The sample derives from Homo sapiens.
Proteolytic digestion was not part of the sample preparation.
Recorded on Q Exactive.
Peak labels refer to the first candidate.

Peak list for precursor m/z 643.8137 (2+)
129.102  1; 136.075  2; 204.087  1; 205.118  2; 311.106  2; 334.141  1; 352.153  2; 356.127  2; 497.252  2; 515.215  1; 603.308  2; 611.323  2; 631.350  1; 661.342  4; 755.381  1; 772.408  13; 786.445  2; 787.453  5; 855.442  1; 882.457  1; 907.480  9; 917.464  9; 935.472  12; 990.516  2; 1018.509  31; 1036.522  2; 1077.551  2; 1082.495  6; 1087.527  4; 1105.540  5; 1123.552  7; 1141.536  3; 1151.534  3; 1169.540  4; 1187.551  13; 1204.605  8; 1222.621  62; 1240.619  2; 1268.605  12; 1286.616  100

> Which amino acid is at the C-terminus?
Valine, symbol V.

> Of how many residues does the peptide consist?
Residue count: 10.

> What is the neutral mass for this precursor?
Result 1285.613 Da; calc: (m/z − 1.00728) × 2.

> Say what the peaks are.
205.118 y2 +SV, 352.153 y3 +M(ox), 515.215 y4 +Y, 772.408 b6, 935.472 b7 +Y, 1169.540 b9 +M(ox)S, 334.141 y3-H2O, 755.381 b6-NH3, 917.464 b7-H2O, 1018.509 b8-CH4SO, 1105.540 b9-CH4SO, 1151.534 b9-H2O, 907.480 a7, 1141.536 a9, 1286.616 precursor, 136.075 imm(Y)

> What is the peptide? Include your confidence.
RPNEFKYM(ox)SV, probability 99%